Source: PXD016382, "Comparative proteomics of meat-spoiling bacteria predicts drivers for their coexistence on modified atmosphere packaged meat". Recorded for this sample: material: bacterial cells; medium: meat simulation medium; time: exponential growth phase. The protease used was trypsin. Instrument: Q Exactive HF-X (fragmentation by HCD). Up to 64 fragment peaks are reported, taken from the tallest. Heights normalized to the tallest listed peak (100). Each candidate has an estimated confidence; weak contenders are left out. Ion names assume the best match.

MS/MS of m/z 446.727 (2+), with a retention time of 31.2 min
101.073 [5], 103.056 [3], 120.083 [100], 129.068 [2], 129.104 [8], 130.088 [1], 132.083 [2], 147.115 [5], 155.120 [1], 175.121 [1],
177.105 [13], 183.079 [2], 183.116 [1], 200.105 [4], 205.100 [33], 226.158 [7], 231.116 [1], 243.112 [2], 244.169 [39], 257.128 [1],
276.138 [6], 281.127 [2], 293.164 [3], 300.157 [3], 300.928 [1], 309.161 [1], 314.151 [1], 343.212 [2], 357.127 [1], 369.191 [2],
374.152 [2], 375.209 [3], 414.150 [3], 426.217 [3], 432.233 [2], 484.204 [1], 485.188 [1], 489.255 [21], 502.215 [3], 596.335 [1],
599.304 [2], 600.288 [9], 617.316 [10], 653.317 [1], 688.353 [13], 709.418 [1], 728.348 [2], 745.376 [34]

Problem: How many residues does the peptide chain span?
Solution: Length: 9 residues.

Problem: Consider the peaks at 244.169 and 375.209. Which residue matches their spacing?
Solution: It works out to 131.040, which fits methionine (M) (residue mass 131.040).

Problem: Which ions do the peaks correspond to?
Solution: {"147.115": "y1 +K", "244.169": "y2 +P", "375.209": "y3 +M", "432.233": "y4 +G", "489.255": "y5 +G", "617.316": "y6 +Q", "309.161": "y6++", "688.353": "y7 +A", "745.376": "y8 +G", "205.100": "b2 +FG", "276.138": "b3 +A", "129.104": "y1-H2O", "130.088": "y1-NH3", "226.158": "y2-H2O", "600.288": "y6-NH3", "728.348": "y8-NH3", "177.105": "a2", "129.068": "internal GA", "200.105": "internal AQ", "243.112": "internal QGG", "257.128": "internal GAQ", "314.151": "internal GAQG", "374.152": "internal QGGM", "101.073": "Q immonium", "120.083": "F immonium"}

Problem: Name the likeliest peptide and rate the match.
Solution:
1. FGAQGGMPK 0.99

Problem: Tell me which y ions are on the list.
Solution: y1, y2, y3, y4, y5, y6, y7 and y8.

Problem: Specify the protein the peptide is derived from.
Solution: Ribokinase (rbsK, A0AAW9K6Q3, Carnobacterium maltaromaticum), residues 276 to 284.